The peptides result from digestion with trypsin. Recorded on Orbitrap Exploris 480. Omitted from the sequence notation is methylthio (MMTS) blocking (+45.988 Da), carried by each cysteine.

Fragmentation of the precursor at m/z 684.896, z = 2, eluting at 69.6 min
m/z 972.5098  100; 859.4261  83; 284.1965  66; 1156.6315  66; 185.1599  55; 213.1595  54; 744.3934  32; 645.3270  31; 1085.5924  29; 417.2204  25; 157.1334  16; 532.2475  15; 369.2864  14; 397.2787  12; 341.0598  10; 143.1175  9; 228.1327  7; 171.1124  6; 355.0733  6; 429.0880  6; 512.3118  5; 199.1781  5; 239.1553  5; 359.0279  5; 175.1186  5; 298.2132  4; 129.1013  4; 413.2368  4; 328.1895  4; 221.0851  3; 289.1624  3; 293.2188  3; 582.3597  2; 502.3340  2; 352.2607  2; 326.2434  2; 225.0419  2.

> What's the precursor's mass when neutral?
It is 1367.777 Da, since (m/z − 1.00728) × 2 gives that value.

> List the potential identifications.
LVAIIDVIDQNR
Reliability: 99%

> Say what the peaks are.
972.5098 [y8]; 859.4261 [y7]; 284.1965 [b3]; 1156.6315 [y10]; 213.1595 [b2]; 744.3934 [y6]; 645.3270 [y5]; 1085.5924 [y9]; 417.2204 [y3]; 532.2475 [y4]; 369.2864 [a4]; 397.2787 [b4]; 143.1175 [internal-VA-28]; 171.1124 [internal-VA]; 175.1186 [y1]; 298.2132 [internal-AII]; 413.2368 [internal-AIID]; 289.1624 [y2]

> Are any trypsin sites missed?
No, none.

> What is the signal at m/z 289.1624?
For m/z 289.1624, the assignment is y2: the last 2 residues (NR), charge 1+.

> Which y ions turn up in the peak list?
y1, y2, y3, y4, y5, y6, y7, y8, y9 and y10.

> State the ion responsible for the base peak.
The peak at m/z 972.5098 is y8: the last 8 residues (IDVIDQNR), charge 1+.